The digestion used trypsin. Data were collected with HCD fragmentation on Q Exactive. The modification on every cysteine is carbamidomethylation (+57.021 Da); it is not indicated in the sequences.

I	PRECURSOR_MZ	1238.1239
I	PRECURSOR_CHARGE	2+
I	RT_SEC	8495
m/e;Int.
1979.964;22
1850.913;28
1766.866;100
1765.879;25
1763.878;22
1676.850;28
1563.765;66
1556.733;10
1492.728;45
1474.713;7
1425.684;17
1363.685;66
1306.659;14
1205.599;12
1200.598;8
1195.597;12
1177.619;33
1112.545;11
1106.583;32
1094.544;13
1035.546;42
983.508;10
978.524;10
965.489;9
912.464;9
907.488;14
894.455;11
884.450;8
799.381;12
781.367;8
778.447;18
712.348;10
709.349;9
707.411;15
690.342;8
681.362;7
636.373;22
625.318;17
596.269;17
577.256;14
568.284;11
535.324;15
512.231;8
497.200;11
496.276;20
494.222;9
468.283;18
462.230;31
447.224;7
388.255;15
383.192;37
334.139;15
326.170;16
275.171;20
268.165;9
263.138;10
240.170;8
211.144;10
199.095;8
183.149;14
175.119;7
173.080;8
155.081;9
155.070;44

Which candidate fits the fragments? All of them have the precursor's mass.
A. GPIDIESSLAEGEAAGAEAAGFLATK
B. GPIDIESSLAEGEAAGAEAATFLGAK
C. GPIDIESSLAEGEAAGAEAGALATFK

Answer: B, GPIDIESSLAEGEAAGAEAATFLGAK. Matched fragment ions of the b and y series: 26 for A, 29 for B and 25 for C.

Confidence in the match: 90%
Labelled peaks:
y15: 1363.685
y17: 1563.765
y16: 1492.728
y11: 1035.546
b4: 383.192
y13: 1177.619
y12: 1106.583
y18: 1676.850
y20: 1850.913
y21: 1979.964
y19: 1763.878
y6: 636.373
y3: 275.171
b5: 496.276
y8: 778.447
a5: 468.283
b6: 625.318
internal PID: 326.170
y5: 535.324
y4: 388.255
y7: 707.411
y9: 907.488
internal PI-CO: 183.149
y14: 1306.659
b11-H2O: 1094.544
b8: 799.381
b11: 1112.545
b9-H2O: 894.455
b7: 712.348
internal PI: 211.144
y10: 978.524
b10: 983.508
b3: 268.165
b9: 912.464
b10-H2O: 965.489
b2: 155.081
b8-H2O: 781.367
y25-H2O^2+: 1200.598
a3: 240.170
y16-H2O: 1474.713